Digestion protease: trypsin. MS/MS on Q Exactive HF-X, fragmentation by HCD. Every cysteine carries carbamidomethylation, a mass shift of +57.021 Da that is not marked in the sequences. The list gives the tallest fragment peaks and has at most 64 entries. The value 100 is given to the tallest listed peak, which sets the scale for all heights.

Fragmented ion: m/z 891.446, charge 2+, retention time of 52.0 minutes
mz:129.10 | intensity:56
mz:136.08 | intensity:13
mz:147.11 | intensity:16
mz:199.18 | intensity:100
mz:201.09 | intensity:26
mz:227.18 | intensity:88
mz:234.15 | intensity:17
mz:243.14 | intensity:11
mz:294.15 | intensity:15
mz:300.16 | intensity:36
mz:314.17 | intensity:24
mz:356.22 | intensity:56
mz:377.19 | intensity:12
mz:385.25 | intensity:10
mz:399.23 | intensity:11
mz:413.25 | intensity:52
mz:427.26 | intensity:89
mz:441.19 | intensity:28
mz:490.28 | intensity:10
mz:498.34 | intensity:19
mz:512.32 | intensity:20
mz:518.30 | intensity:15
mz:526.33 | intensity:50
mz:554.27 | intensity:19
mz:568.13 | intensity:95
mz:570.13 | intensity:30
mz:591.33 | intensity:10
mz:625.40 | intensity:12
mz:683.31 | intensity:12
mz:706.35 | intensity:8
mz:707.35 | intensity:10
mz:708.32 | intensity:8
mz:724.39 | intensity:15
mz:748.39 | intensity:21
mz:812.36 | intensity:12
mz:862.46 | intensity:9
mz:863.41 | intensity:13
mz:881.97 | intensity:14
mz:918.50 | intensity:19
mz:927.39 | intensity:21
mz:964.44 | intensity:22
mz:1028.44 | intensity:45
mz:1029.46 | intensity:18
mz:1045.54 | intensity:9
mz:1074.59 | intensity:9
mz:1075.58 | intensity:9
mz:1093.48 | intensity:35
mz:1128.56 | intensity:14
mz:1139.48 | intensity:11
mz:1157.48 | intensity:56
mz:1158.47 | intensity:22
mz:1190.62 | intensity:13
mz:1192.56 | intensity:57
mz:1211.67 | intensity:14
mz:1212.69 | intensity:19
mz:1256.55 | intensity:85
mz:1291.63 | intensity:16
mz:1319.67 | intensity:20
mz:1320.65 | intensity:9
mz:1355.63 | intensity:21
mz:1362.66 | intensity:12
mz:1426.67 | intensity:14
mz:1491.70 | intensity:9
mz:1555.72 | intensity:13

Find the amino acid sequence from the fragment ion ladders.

The precursor ion (m/z 891.446, charge 2+) has a neutral mass of 1780.877 Da.

Take water plus a proton (19.018) as the start and read the y series from the C-terminus:
y1 147.11: +128.09 = K
y2 294.15: +147.04 = M(+15.99)
y3 441.19: +147.04 = M(+15.99)
y4 554.27: +113.08 = L/I
y5 683.31: +129.04 = E
y6 812.36: +129.05 = E
y7 927.39: +115.03 = D
y8 1028.44: +101.05 = T
y9 1157.48: +129.04 = E
y10 1256.55: +99.07 = V
y11 1355.63: +99.08 = V
y12 1426.67: +71.04 = A
y13 1555.72: +129.05 = E
Last y -> MH+ (whole peptide): 226.16 = a mass that would fit L/I + L/I

b ions: N-terminus first, starting mass one proton (1.007):
b2 227.18: +226.17 = a mass that would fit L/I + L/I
b3 356.22: +129.04 = E
b4 427.26: +71.04 = A
b5 526.33: +99.07 = V
b6 625.40: +99.07 = V

Sequence with mass gaps: (226.17 Da)EAVVETDEELM(ox)M(ox)K. Read L as L or I.

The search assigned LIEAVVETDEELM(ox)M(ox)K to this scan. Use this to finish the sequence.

The gap of 226.17 is LI, calculated 226.168.
The whole peptide comes to 1780.847 Da, against 1780.877 measured.

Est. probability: 99%
Interpreted peaks: 129.10 is y1-H2O; 147.11 is y1; 199.18 is a2; 201.09 is internal EA; 227.18 is b2; 243.14 is internal IE; 294.15 is y2; 300.16 is internal EAV; 314.17 is internal IEA; 356.22 is b3; 377.19 is y3-CH4SO; 399.23 is internal EAVV; 413.25 is internal IEAV; 427.26 is b4; 441.19 is y3; 490.28 is y4-CH4SO; 498.34 is a5; 526.33 is b5; 554.27 is y4; 625.40 is b6; 683.31 is y5; 812.36 is y6; 927.39 is y7; 964.44 is y8-CH4SO; 1028.44 is y8; 1093.48 is y9-CH4SO; 1139.48 is y9-H2O; 1157.48 is y9; 1192.56 is y10-CH4SO; 1256.55 is y10; 1291.63 is y11-CH4SO; 1355.63 is y11; 1362.66 is y12-CH4SO; 1426.67 is y12; 1491.70 is y13-CH4SO; 1555.72 is y13